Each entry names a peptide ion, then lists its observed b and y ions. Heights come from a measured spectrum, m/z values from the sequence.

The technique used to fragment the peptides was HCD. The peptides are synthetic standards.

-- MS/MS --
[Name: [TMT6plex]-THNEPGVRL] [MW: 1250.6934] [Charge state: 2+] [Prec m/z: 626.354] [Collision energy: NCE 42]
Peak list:
132.102: 2 "y1"
271.176: 22 "y5^2+"
288.203: 7 "y2"
331.218: 36 "b1"
356.185: 35 "b4^2+"
387.271: 4 "y3"
404.711: 16 "b5^2+"
433.222: 19 "b6^2+"
444.293: 2 "y4"
461.249: 4 "y8^2+"
468.277: 28 "b2"
482.756: 3 "b7^2+"
541.346: 100 "y5"
560.807: 15 "b8^2+"
582.320: 34 "b3"
670.388: 8 "y6"
711.362: 59 "b4"
784.431: 16 "y7"
808.415: 14 "b5"
865.437: 11 "b6"
921.490: 18 "y8"

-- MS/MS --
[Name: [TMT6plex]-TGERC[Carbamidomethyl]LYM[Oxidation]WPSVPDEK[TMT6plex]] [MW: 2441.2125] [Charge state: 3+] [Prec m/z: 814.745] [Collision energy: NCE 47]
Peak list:
331.218: 22 "b1"
337.195: 39 "b4^2+"
359.203: 5 "y4^2+"
376.276: 72 "y1"
388.239: 18 "b2"
417.210: 22 "b5^2+"
473.753: 18 "b6^2+"
505.318: 100 "y2"
517.282: 36 "b3"
555.284: 31 "b7^2+"
620.345: 33 "y3"
628.802: 2 "b8^2+"
673.383: 13 "b4"
717.398: 71 "y4"
805.410: 6 "y11^2+"
833.414: 4 "b5"
903.498: 5 "y6"
946.498: 7 "b6"
1000.551: 6 "y7"
1109.561: 10 "b7"

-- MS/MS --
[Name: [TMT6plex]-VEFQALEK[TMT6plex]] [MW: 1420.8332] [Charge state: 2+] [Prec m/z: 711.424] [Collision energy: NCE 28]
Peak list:
329.239: 73 "b1"
376.276: 80 "y1"
458.281: 100 "b2"
505.318: 50 "y2"
605.350: 44 "b3"
618.402: 49 "y3"
689.440: 59 "y4"
733.408: 73 "b4"
804.445: 65 "b5"
817.498: 30 "y5"
917.529: 39 "b6"
964.567: 50 "y6"
1046.572: 41 "b7"
1093.609: 58 "y7"